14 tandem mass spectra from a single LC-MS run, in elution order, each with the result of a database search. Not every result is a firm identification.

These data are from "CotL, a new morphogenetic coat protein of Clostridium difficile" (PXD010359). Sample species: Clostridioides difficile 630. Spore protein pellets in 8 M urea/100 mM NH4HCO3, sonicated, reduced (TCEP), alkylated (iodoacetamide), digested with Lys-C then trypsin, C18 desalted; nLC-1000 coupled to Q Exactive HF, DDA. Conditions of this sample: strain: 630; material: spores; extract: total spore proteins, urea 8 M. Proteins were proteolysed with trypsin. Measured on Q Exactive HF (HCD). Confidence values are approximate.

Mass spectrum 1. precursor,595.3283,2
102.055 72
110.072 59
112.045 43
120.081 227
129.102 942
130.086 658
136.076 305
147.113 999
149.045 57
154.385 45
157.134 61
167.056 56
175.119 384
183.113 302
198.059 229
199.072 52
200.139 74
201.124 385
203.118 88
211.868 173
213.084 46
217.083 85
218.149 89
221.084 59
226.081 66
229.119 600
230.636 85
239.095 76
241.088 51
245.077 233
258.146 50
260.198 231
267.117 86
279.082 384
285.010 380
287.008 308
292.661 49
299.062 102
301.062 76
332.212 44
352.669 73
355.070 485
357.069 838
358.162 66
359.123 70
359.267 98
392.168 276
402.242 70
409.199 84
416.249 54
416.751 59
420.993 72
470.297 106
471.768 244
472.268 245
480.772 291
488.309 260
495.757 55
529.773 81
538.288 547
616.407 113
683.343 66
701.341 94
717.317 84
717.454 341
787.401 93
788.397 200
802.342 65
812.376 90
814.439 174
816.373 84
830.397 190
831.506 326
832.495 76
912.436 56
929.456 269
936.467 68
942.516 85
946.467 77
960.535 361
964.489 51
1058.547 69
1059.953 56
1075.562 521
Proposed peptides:
#1 IDENTKEVLK at M+1 (confidence 0.99)
Modified residues: none | Theoretical neutral mass: 1187.6398 Da | Protein's organism: Clostridioides difficile
Explained peaks: y1 +K (147.113) | y2 +L (260.198) | y3 +V (359.267) | y4 +E (488.309) | y5 +K (616.407) | y6 +T (717.454) | y7 +N (831.506) | y7++ (416.249) | y8 +E (960.535) | y8++ (480.772) | y9 +D (1075.562) | y9++ (538.288) | b2 +ID (229.119) | b3 +E (358.162) | b6 +NTK (701.341) | b7 +E (830.397) | b8 +V (929.456) | y1-H2O (129.102) | y1-NH3 (130.086) | y4-H2O (470.297) | y8-H2O (942.516) | y8-H2O++ (471.768) | y9-NH3 (1058.547) | y9-NH3++ (529.773) | b6-H2O (683.343) | b7-H2O (812.376) | b8-NH3 (912.436) | a2 (201.124) | internal DE-CO (217.083) | internal DE (245.077) | internal KE (258.146) | internal DEN (359.123) | imm(E) (102.055) | y7++ 13C (416.751) | y8-H2O++ 13C (472.268)

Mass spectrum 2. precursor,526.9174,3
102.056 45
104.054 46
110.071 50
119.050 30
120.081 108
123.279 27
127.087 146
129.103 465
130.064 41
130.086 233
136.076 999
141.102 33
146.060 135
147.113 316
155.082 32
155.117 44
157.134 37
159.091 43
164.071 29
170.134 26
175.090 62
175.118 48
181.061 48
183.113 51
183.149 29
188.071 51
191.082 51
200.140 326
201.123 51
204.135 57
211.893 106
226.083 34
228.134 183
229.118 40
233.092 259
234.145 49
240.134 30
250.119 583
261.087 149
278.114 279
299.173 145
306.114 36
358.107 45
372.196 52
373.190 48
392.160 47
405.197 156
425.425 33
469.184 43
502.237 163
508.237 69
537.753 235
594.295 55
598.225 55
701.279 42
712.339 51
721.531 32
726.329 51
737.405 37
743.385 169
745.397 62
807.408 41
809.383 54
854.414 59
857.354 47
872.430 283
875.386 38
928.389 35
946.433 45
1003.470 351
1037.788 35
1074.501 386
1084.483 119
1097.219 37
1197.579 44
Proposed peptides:
#1 NYNLAMEAD[-18.0106]HYKK (confidence 0.85)
Modified residues: dehydration on D9 | Theoretical neutral mass: 1577.7297 Da | Mass error: +0.4 ppm | Protein's organism: Clostridioides difficile
Explained peaks: y1 +K (147.113) | y6 (743.385) | y6++ (372.196) | y7 +E (872.430) | y8 +M (1003.470) | y8++ (502.237) | y9 +A (1074.501) | y9++ (537.753) | y10++ +L (594.295) | b2 +NY (278.114) | b3 +N (392.160) | y1-H2O (129.103) | y1-NH3 (130.086) | y7-H2O (854.414) | b2-NH3 (261.087) | a2 (250.119) | internal NL-CO (200.140) | internal NL (228.134) | internal NLA (299.173) | internal AD[-18.0106]HY (469.184) | imm(E) (102.056) | imm(M) (104.054) | imm(H) (110.071) | imm(Y) (136.076)

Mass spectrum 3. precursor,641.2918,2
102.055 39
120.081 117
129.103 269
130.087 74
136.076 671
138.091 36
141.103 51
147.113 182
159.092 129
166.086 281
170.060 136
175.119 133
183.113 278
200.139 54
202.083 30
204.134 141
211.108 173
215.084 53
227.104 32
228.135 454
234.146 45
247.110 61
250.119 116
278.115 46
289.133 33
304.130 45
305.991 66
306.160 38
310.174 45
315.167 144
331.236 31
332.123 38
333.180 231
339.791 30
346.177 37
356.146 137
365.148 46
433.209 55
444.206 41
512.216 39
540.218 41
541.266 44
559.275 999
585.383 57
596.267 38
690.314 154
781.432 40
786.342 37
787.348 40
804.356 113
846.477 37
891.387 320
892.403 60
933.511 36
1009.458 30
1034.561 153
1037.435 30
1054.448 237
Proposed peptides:
#1 LNYSNMPEE[+57.0215]K (confidence 0.75)
Explained peaks: y1 +K (147.113) | y2 +E[+57.0215] (333.180) | y4 +PE (559.275) | y5 +M (690.314) | y6 +N (804.356) | y7 +S (891.387) | y8 +Y (1054.448) | b2 +LN (228.135) | y1-H2O (129.103) | y1-NH3 (130.087) | y2-H2O (315.167) | y3-H2O (444.206) | y4-H2O (541.266) | y6-H2O (786.342) | y8-NH3 (1037.435) | b2-NH3 (211.108) | a2 (200.139) | internal SN (202.083) | internal PE (227.104) | internal NY-CO (250.119) | internal NY (278.115) | internal NYS (365.148) | imm(E) (102.055) | imm(Y) (136.076)

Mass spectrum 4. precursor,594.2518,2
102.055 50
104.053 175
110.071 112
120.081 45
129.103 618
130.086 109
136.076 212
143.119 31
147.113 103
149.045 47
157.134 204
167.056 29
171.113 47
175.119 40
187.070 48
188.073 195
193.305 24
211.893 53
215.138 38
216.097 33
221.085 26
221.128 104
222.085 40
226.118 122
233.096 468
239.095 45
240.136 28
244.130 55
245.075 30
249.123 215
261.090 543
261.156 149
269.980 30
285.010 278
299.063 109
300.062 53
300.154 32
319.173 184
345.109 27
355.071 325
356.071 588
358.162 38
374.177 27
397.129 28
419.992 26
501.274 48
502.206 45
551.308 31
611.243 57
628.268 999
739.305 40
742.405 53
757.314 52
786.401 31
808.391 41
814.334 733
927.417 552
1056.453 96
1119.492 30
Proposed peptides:
#1 MELGEPD[-18.0106]DSGR (confidence 0.45)
#2 MELGEPDD[-18.0106]SGR (confidence 0.45)
Protein's organism: Clostridioides difficile
Explained peaks for the leading candidate: y1 +R (175.119) | y3 +SG (319.173) | y6 +PD[-18.0106]D (628.268) | y7 +E (757.314) | y8 +G (814.334) | y9 +L (927.417) | y10 +E (1056.453) | b2 +ME (261.090) | b3 +L (374.177) | y6-NH3 (611.243) | y7-H2O (739.305) | a2 (233.096) | internal LG-CO (143.119) | internal LG (171.113) | internal GE (187.070) | internal ELG (300.154) | imm(E) (102.055) | imm(M) (104.053)

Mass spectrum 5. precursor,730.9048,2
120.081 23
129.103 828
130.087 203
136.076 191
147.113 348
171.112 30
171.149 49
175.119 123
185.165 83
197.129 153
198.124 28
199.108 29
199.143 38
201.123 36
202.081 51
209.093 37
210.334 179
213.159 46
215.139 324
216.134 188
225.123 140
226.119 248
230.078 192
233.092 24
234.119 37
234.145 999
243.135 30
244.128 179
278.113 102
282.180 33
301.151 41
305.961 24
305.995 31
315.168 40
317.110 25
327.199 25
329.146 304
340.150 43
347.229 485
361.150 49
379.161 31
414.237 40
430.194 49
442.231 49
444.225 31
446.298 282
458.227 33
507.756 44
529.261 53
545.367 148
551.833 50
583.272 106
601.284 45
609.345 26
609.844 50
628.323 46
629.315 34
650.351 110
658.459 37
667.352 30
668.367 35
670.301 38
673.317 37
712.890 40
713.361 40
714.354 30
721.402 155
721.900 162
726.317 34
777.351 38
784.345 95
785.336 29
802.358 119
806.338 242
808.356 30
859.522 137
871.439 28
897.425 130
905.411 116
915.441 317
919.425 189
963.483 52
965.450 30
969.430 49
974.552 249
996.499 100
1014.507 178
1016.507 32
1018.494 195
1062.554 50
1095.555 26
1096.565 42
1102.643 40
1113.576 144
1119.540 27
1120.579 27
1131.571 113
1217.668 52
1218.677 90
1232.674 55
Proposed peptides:
#1 ELDKDSNIVVISK at M+1 (confidence 0.99)
Modified residues: none | Theoretical neutral mass: 1458.7930 Da | Protein's organism: Clostridioides difficile
Explained peaks: y1 +K (147.113) | y2 +S (234.145) | y3 +I (347.229) | y4 +V (446.298) | y5 +V (545.367) | y6 +I (658.459) | y8 +SN (859.522) | y9 +D (974.552) | y10 +K (1102.643) | y10++ (551.833) | y11 +D (1217.668) | y11++ (609.345) | b2 +EL (243.135) | b5 +DKD (601.284) | b7 +SN (802.358) | b8 +I (915.441) | b8++ (458.227) | b9 +V (1014.507) | b9++ (507.756) | b10 +V (1113.576) | y1-H2O (129.103) | y1-NH3 (130.087) | y2-H2O (216.134) | b2-H2O (225.123) | b3-H2O (340.150) | b5-H2O (583.272) | b6-H2O (670.301) | b7-H2O (784.345) | b7-NH3 (785.336) | b8-H2O (897.425) | b9-H2O (996.499) | b10-H2O (1095.555) | b10-NH3 (1096.565) | a2 (215.139) | p-H2O++ (721.402) | p-NH3++ (721.900) | internal VV-CO (171.149) | internal IV-CO (185.165) | internal VV (199.143) | internal IS (201.123) | internal SN (202.081) | internal IV (213.159) | internal DK (244.128) | internal SNI (315.168) | internal DSN (317.110) | internal SNIV (414.237) | internal DSNI (430.194) | y11++ 13C (609.844) | y11 13C (1218.677)

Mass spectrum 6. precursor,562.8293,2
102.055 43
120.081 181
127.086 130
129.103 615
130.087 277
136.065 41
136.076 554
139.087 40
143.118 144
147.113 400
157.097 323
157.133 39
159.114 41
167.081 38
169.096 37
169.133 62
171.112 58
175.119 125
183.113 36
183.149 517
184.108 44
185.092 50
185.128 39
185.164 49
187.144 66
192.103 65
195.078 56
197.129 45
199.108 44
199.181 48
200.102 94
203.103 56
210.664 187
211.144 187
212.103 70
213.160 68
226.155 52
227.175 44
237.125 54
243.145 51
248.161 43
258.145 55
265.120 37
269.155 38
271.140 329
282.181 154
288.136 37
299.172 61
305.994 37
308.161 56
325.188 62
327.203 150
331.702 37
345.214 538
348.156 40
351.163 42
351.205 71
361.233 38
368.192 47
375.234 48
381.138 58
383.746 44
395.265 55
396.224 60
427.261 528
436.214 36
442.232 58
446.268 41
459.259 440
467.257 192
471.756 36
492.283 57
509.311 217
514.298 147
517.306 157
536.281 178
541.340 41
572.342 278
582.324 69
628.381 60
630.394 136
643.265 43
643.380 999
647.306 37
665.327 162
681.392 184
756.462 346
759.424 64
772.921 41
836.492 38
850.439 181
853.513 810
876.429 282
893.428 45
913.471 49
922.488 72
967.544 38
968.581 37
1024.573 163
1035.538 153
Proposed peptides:
#1 VGNPIAINPTK at M+1 (confidence 0.99)
Modified residues: none | Theoretical neutral mass: 1122.6397 Da | Protein's organism: Clostridioides difficile
Explained peaks: y1 +K (147.113) | y2 +T (248.161) | y3 +P (345.214) | y4 +N (459.259) | y5 +I (572.342) | y6 +A (643.380) | y7 +I (756.462) | y8 +P (853.513) | y8++ (427.261) | y10 +GN (1024.573) | b2 +VG (157.097) | b3 +N (271.140) | b4 +P (368.192) | y1-NH3 (130.087) | y3-H2O (327.203) | y4-NH3 (442.232) | y8-NH3 (836.492) | b2-H2O (139.087) | b4-NH3 (351.163) | a2 (129.103) | a3 (243.145) | internal IA-CO (157.133) | internal PT-CO (171.112) | internal PI-CO (183.149) | internal NP-CO (184.108) | internal IA (185.128) | internal PT (199.108) | internal PI (211.144) | internal NP (212.103) | internal PIA (282.181) | internal AIN (299.172) | internal NPI (325.188) | internal PIAI (395.265) | internal NPIA (396.224) | internal PIAIN (509.311)

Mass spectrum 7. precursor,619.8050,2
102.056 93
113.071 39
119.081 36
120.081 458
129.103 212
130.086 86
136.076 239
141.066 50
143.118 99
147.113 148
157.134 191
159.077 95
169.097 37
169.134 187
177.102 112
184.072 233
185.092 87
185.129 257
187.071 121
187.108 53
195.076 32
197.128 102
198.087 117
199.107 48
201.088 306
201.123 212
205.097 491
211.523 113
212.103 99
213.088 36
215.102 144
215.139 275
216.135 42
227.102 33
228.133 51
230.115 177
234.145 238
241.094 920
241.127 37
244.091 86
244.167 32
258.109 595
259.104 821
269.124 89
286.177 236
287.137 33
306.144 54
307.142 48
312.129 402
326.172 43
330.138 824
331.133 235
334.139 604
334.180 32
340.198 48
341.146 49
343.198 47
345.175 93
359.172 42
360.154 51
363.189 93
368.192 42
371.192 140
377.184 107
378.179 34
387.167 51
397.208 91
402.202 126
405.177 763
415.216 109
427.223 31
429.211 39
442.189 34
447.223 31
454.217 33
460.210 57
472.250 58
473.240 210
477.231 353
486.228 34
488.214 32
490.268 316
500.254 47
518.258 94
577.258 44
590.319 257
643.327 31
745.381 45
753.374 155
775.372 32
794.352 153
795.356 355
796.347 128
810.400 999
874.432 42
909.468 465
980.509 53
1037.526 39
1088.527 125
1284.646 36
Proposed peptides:
#1 [+43.0058]-GTGAVGYINESK (confidence 0.85)
Modified residues: carbamylation on the N-terminus | Theoretical neutral mass: 1237.5939 Da | Mass error: +1.3 ppm | Protein's organism: Clostridioides difficile
Explained peaks: y1 +K (147.113) | y2 +S (234.145) | y3 +E (363.189) | y4 +N (477.231) | y5 +I (590.319) | y6 +Y (753.374) | y7 +G (810.400) | y8 +V (909.468) | y9 +A (980.509) | y10 +G (1037.526) | b3 +[+43.0058]-GTG (259.104) | b4 +A (330.138) | b5 +V (429.211) | b6 +G (486.228) | y1-H2O (129.103) | y1-NH3 (130.086) | y2-H2O (216.135) | y3-H2O (345.175) | y4-NH3 (460.210) | y6-H2O++ (368.192) | b2-H2O (184.072) | b3-H2O (241.094) | b4-H2O (312.129) | internal TGA-H2O (212.103) | internal GAV (228.133) | internal TGA (230.115) | imm(E) (102.056) | imm(Y) (136.076)

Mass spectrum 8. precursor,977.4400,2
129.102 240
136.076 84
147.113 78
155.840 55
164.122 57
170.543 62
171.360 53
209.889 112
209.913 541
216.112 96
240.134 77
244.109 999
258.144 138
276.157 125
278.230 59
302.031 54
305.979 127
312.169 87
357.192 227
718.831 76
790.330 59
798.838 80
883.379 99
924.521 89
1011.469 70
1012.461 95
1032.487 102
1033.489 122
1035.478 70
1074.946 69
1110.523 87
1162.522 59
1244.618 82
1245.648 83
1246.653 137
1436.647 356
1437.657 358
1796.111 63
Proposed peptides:
#1 GWIC[+57.0215]PNDVKFDETDEK at M+1 (confidence 0.99)
Modified residues: carbamidomethylation on C4 | Theoretical neutral mass: 1951.8622 Da | Protein's organism: Clostridioides difficile
Explained peaks: y1 +K (147.113) | y2 +E (276.157) | y7 (883.379) | y8 +K (1011.469) | y9 +V (1110.523) | y12 +PND (1436.647) | y12++ (718.831) | y13++ +C[+57.0215] (798.838) | b2 +GW (244.109) | b3 +I (357.192) | y1-H2O (129.102) | y2-H2O (258.144) | y13-NH3++ (790.330) | a2 (216.112) | y12 13C (1437.657)

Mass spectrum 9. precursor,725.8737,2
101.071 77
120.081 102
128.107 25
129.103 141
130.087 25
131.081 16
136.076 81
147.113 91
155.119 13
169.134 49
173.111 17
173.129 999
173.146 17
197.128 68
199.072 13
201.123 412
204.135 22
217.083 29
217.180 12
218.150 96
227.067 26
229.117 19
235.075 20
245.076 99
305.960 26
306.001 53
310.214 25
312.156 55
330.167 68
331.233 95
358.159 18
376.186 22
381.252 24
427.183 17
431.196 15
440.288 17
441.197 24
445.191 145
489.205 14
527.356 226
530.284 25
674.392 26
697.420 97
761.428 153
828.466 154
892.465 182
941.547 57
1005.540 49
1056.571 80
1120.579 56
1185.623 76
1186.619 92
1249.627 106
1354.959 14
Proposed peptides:
#1 TVEDIMSM[+15.9949]PVLAK at M+1 (confidence 0.99)
Modified residues: oxidation on M8 | Theoretical neutral mass: 1448.7255 Da | Protein's organism: Clostridioides difficile
Explained peaks: y1 +K (147.113) | y2 +A (218.150) | y3 +L (331.233) | y5 +PV (527.356) | y6 +M[+15.9949] (674.392) | y7 +S (761.428) | y8 +M (892.465) | y9 +I (1005.540) | y10 +D (1120.579) | y11 +E (1249.627) | b2 +TV (201.123) | b3 +E (330.167) | b4 +D (445.191) | y1-H2O (129.103) | y1-NH3 (130.087) | y8-CH4SO (828.466) | y9-CH4SO (941.547) | y10-CH4SO (1056.571) | y11-CH4SO (1185.623) | b3-H2O (312.156) | b4-H2O (427.183) | a2 (173.129) | internal PV-CO (169.134) | internal PV (197.128) | internal ED-CO (217.083) | internal ED-H2O (227.067) | internal VE (229.117) | internal SM[+15.9949] (235.075) | internal ED (245.076) | internal PVL (310.214) | internal EDI (358.159) | internal PVLA (381.252) | internal SM[+15.9949]PV (431.196) | internal EDIM (489.205) | y11-CH4SO 13C (1186.619)

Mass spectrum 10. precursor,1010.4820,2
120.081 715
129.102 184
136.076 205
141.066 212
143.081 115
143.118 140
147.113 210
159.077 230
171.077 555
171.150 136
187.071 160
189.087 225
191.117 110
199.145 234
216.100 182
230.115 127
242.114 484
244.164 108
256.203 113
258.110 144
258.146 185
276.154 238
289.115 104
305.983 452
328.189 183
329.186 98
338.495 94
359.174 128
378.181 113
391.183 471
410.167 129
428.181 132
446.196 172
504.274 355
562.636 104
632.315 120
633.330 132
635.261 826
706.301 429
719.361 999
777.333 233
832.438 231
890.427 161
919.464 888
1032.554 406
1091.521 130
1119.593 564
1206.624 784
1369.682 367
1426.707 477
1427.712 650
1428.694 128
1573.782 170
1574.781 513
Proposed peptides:
#1 STAN[+0.9840]AFGYSSISLSQLDEK at M+1 (confidence 0.90)
Modified residues: deamidation on N4 | Theoretical neutral mass: 2017.9480 Da | Protein's organism: Clostridioides difficile
Explained peaks: y1 +K (147.113) | y2 +E (276.154) | y3 +D (391.183) | y4 +L (504.274) | y5 +Q (632.315) | y6 +S (719.361) | y7 +L (832.438) | y8 +S (919.464) | y9 +I (1032.554) | y10 +S (1119.593) | y11 +S (1206.624) | y12 +Y (1369.682) | y13 +G (1426.707) | y14 +F (1573.782) | b2 +ST (189.087) | b5 +AN[+0.9840]A (446.196) | y1-H2O (129.102) | y2-H2O (258.146) | b2-H2O (171.077) | b3-H2O (242.114) | b5-H2O (428.181) | internal AN[+0.9840]-CO (159.077) | internal AN[+0.9840] (187.071) | internal SQ (216.100) | internal AN[+0.9840]A (258.110) | imm(F) (120.081) | imm(Y) (136.076) | y13 13C (1427.712) | y14 13C (1574.781)

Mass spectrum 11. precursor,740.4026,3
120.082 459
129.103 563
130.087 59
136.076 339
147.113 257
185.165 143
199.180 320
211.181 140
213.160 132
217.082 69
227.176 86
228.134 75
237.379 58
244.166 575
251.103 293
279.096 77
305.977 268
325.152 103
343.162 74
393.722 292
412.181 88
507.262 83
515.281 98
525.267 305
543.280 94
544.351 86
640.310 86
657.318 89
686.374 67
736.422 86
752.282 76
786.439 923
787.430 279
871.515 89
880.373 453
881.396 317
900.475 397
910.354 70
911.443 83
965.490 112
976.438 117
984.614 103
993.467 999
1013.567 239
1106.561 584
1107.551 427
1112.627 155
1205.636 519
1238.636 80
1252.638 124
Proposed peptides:
#1 KLYMDDNLIVINPGSTSIPK at M+1 (confidence 0.90)
Modified residues: none | Theoretical neutral mass: 2217.1715 Da | Protein's organism: Clostridioides difficile
Explained peaks: y1 +K (147.113) | y2 +P (244.166) | y8 (786.439) | y8++ (393.722) | y9 +N (900.475) | y10 +I (1013.567) | y11 +V (1112.627) | b7 (880.373) | b8 +L (993.467) | b9 +I (1106.561) | b10 +V (1205.636) | y1-H2O (129.103) | y1-NH3 (130.087) | b8-NH3 (976.438) | internal IV-CO (185.165) | internal LI-CO (199.180) | internal IV (213.160) | internal LI (227.176) | internal NL (228.134) | internal DNL (343.162) | internal PGSTSI (543.280) | imm(Y) (136.076)

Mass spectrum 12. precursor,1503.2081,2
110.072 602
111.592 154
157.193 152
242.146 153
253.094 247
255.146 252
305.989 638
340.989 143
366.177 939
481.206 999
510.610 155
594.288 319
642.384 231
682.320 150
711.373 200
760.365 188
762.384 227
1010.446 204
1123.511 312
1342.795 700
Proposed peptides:
#1 DIHDLSVDDLYTVNSEISNYTNIQHV at M+1 (confidence 0.50)
#2 DIHDLSVDDLYTVN[+0.9840]SEISNYTNIQHV (confidence 0.20)
#3 DIHDLSVDDLYTVNSEISN[+0.9840]YTNIQHV (confidence 0.15)
Protein's organism: Clostridioides difficile
Explained peaks for the leading candidate: y2 +HV (255.146) | y6 (711.373) | b3 +DIH (366.177) | b4 +D (481.206) | b5 +L (594.288) | b9 (1010.446) | b10 +L (1123.511) | b7-H2O (762.384) | internal HD (253.094) | imm(H) (110.072)

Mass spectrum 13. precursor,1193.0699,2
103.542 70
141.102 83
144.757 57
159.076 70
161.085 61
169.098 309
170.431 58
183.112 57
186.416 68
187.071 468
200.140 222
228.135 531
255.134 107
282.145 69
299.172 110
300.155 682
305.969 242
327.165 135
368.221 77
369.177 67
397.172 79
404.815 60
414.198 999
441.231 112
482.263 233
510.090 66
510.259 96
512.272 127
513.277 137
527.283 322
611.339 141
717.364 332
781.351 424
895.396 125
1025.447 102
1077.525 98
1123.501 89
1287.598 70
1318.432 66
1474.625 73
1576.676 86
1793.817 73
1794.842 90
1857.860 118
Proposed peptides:
#1 DALNIPALTGMYVENPGADM[+15.9949]FK at M+2 (confidence 0.90)
Modified residues: oxidation on M20 | Theoretical neutral mass: 2382.1236 Da | Protein's organism: Clostridioides difficile
Explained peaks: y7 (781.351) | y8 +N (895.396) | y10 +VE (1123.501) | y13 +GMY (1474.625) | b2 +DA (187.071) | b3 +L (300.155) | b4 +N (414.198) | b5 +I (527.283) | b3-H2O (282.145) | b4-NH3 (397.172) | b5-NH3 (510.259) | a2 (159.076) | internal PA-CO (141.102) | internal PA (169.098) | internal LN-CO (200.140) | internal LN (228.135) | internal ALN (299.172)

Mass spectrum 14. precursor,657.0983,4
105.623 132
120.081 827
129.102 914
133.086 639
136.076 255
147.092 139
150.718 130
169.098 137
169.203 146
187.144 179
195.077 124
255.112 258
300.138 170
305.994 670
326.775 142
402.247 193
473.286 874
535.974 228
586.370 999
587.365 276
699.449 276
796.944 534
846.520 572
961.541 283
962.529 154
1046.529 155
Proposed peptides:
#1 NPFTLDSKEPTASFKDFILAQVR at M+1 (confidence 0.90)
Modified residues: none | Theoretical neutral mass: 2623.3646 Da | Protein's organism: Clostridioides difficile
Explained peaks: y3 +QVR (402.247) | y4 +A (473.286) | y5 +L (586.370) | y6 +I (699.449) | y7 +F (846.520) | y8 +D (961.541) | y14++ (796.944) | b2-NH3 (195.077) | imm(F) (120.081)